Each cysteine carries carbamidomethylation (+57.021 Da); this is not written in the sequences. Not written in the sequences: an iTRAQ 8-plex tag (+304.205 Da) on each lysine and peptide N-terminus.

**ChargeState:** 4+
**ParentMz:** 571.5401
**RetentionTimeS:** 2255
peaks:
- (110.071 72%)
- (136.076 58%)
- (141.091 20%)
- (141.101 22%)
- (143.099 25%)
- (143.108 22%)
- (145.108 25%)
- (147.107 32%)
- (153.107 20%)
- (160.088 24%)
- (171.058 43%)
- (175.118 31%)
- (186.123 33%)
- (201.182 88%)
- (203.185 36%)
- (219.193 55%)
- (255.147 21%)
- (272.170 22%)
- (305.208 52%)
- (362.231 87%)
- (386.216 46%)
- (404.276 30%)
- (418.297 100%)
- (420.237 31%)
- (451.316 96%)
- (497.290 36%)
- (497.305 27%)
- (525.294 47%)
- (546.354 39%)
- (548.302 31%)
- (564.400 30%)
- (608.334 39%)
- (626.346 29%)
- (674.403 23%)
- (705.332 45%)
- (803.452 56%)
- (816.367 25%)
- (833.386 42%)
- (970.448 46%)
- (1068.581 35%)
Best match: GYTVNVFDIHQGFDNPR - 99%
Mods: only the fixed ones
Monoisotopic mass: 2282.1387 Da
Precursor error: -3.2 ppm
Matched intensity: 41%
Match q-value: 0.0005
Source protein: Sterol-4-alpha-carboxylate 3-dehydrogenase, decarboxylating (Nsdhl, Q9R1J0)
Position in protein: 50-66
Species: Mus musculus
Identified fragments:
imm(H) 110.071
imm(Y) 136.076
y1 175.118
y2-NH3 255.147
y2 272.170
b1 362.231
y3 386.216
a2 497.305
b2 525.294
b3-H2O 608.334
b3 626.346
y6 705.332
y7-NH3 816.367
y7 833.386
y8 970.448
b7-NH3 1068.581

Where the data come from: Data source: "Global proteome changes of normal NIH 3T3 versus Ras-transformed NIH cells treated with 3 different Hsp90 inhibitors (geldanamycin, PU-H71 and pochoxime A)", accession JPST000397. Organism: Mus musculus. Sample details: material: cultured fibroblast cells; time: 24 h treatment; medium: DMEM with 10% fetal bovine serum; mixed in run: normal NIH-3T3 and Ras-transformed NIH-3T3 cells treated with vehicle (DMSO), geldanamycin, PU-H71 or pochoxime A. Proteolysis: trypsin. Acquisition was done on TripleTOF 5600.